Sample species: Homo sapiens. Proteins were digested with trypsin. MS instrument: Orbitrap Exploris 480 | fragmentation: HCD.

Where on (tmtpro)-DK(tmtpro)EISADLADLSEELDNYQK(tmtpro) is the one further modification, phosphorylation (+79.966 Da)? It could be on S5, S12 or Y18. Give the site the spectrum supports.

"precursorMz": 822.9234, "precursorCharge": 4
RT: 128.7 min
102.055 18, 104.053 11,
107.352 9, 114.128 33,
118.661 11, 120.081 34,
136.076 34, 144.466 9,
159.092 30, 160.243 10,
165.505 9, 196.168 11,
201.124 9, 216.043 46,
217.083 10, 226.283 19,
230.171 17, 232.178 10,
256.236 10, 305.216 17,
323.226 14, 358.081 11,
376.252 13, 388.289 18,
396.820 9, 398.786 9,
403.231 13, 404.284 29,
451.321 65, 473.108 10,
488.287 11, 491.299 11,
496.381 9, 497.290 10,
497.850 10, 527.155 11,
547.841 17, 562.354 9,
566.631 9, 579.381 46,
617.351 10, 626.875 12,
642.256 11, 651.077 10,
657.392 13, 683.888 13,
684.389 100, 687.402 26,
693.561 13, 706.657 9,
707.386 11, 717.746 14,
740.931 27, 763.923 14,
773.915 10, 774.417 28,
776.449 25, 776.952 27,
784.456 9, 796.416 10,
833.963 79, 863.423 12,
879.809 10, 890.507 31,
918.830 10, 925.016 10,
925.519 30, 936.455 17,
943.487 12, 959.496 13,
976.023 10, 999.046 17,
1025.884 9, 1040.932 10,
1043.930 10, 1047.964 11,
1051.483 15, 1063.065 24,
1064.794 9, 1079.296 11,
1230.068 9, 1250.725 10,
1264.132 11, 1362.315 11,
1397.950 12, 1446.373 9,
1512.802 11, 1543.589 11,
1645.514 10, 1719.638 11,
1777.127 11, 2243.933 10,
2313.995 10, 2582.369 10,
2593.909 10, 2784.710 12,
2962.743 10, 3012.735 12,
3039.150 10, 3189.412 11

So it is Y18: (tmtpro)-DK(tmtpro)EISADLADLSEELDNY(ph)QK(tmtpro). Placement on Y18 fits y4 at 936.455, y5 at 1051.483 and b14^2 at 1063.065; placement on S12 does not. A fit to b7^2 at 684.389, b10^2 at 833.963 and b11^2 at 890.507 is obtained with Y18 and not with S5.

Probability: 99%
Peak labels: y1 (451.321), y2 (579.381), y4 (936.455), y5 (1051.483), b3^2 (491.299), b4^2 (547.841), b6^2 (626.875), b7^2 (684.389), b8^2 (740.931), b9^2 (776.449), b10^2 (833.963), b11^2 (890.507), b14^2 (1063.065), y2-NH3 (562.354), b12-H2O^2 (925.016), internal DNY(ph) (473.108), imm. E (102.055), imm. Y (136.076), imm. Y(ph) (216.043), whole tag (305.216), b9^2+i (776.952)